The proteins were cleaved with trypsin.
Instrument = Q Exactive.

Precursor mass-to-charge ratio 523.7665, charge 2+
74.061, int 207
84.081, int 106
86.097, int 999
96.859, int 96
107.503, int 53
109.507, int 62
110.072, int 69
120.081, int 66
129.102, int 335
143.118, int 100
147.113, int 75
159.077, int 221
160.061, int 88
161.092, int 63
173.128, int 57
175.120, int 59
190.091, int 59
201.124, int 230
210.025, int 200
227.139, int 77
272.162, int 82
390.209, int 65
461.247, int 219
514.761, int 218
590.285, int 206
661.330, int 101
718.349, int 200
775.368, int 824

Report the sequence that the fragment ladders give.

For the precursor at m/z 523.7665 in charge state 2+, the neutral mass is 1045.518 Da.

y series, read from the C-terminus, starting from water plus a proton (19.018):
y1 175.120: +156.102 = R
y3 390.209: +215.089 = a gap (could be N + T, or Q + S, in either order)
y4 461.247: +71.038 = A
y5 590.285: +129.038 = E
y6 661.330: +71.045 = A
y7 718.349: +57.019 = G
y8 775.368: +57.019 = G
Difference between MH+ and the last y ion: 271.16 = a gap of unknown composition

b ladder, read from the N-terminal end, beginning with a proton (1.007):
b2 159.077: +158.070 = a gap (could be A + S, or G + T, in either order)
b3 272.162: +113.085 = L/I

Partial sequence: [gap 158.070]LGGAEA[gap 215.089]R. Each L may be isoleucine.

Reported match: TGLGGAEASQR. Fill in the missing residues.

158.070 Da is TG, whose residues add up to 158.069.
215.089 Da is SQ, whose residues add up to 215.091.
Peptide mass: 1045.515 Da (calculated).

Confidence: very high
Ions assigned: a1 at 74.061; imm. L/I at 86.097; b2 at 159.077; y1 at 175.120; b3 at 272.162; y3 at 390.209; y4 at 461.247; parent-H2O^2 at 514.761; y5 at 590.285; y6 at 661.330; y7 at 718.349; y8 at 775.368